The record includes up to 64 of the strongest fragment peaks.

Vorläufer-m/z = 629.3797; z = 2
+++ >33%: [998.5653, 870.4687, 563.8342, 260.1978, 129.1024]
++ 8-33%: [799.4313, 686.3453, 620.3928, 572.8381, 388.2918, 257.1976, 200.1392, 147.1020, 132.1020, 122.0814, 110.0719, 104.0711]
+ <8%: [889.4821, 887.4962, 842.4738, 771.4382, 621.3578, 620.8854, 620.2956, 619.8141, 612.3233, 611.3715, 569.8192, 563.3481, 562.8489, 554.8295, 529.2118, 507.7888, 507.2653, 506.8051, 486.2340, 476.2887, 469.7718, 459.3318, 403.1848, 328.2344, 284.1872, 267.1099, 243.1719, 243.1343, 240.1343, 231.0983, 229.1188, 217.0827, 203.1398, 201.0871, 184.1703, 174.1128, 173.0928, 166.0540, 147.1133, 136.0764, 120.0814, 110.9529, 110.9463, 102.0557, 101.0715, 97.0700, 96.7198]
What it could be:
1) REAESLIAKKI [99%]
Molecular formula: C55H100N16O17 | Calculated mass: 1256.7452 Da | Error: -0.3 ppm | Intensity explained: 55% | Cleavages seen: 6 of 10 | Protein match: T-complex protein 1 subunit beta (CCT2, P78371) | Position in protein: 111-121 | Species: Homo sapiens | Precursor neutral mass: 1256.745 Da | Residues the ladder does not order: R1-E4, S5-L6
Explained peaks: y1 +I 132.1020; y2 +K 260.1978; y3 +K 388.2918; y4 +A 459.3318; b4 486.2340; b6 +SL 686.3453; b7 +I 799.4313; b8 +A 870.4687; b9 +K 998.5653; b10²⁺ +K 563.8342; y2-NH3 243.1719; b10-H2O²⁺ 554.8295; a7 771.4382; a8 842.4738; internal EA-CO 173.0928; internal AK 200.1392; internal EA 201.0871; internal ES 217.0827; internal KK 257.1976; internal AKK 328.2344; Imm-E 102.0557

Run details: The sample was sourced from Homo sapiens. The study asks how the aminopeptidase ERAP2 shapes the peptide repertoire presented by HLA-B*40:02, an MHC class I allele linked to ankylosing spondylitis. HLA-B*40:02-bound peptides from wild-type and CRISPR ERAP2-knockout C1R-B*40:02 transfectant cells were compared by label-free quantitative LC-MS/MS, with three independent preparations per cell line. Experimental condition: strain: HMy2.C1R transfected with HLA-B*40:02; material: B lymphoblastoid cells; extract: HLA class I-bound peptides (W6/32 immunoaffinity, acid elution). The workflow contained no protease digestion step. Data were collected with HCD fragmentation on Q Exactive.